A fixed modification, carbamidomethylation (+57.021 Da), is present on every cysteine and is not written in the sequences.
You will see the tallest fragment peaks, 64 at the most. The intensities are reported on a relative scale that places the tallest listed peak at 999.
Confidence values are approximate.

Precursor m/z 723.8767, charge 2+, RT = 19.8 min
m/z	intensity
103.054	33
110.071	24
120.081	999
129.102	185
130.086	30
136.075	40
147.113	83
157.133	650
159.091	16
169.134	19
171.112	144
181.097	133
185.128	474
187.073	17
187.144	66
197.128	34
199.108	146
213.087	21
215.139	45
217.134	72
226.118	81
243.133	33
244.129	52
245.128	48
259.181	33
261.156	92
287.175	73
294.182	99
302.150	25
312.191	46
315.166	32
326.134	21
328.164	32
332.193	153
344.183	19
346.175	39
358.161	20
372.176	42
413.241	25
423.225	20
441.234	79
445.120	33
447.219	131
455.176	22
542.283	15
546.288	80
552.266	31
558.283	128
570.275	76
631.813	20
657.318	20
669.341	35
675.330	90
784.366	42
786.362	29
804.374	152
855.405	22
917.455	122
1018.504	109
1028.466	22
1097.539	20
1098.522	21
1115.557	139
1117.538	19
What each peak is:
mz,ion
120.081,imm F
129.102,y1-18
130.086,y1-17
147.113,y1
157.133,a2
171.112,int(PT-28)
181.097,int(PT-18)
185.128,b2
187.073,int(DA)
187.144,int(TL-28)
197.128,int(TL-18)
199.108,int(PT)
215.139,int(TL)
217.134,int(FP-28)
243.133,int(LE)
244.129,y2-17
245.128,int(FP)
261.156,y2
294.182,int(PTL-18)
312.191,int(PTL)
315.166,y3-17
328.164,int(FPT-18)
332.193,b3
344.183,int(TLE)
346.175,int(FPT)
358.161,int(EEV)
372.176,int(LEE)
441.234,int(PTLE)
447.219,y4
546.288,y5
558.283,y10^2
570.275,int(PTLEE)
631.813,y11^2
657.318,y6-18
669.341,int(PTLEEV)
675.330,y6
786.362,y7-18
804.374,y7
917.455,y8
1018.504,y9
1098.522,y10-17
1115.557,b10
Best match: AIFPTLEEVDANK
Probability: 99%
Alternative assignments: none close
Modified residues: none
Chemical formula: C65H103N15O22
Monoisotopic mass: 1445.7402 Da
Mass error: -0.9 ppm
Intensity explained: 88%
Cleavages seen: 11 of 12
Stretches of unproven order: A1-I2

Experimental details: The protease here was trypsin. Instrument: Q Exactive (fragmentation by HCD).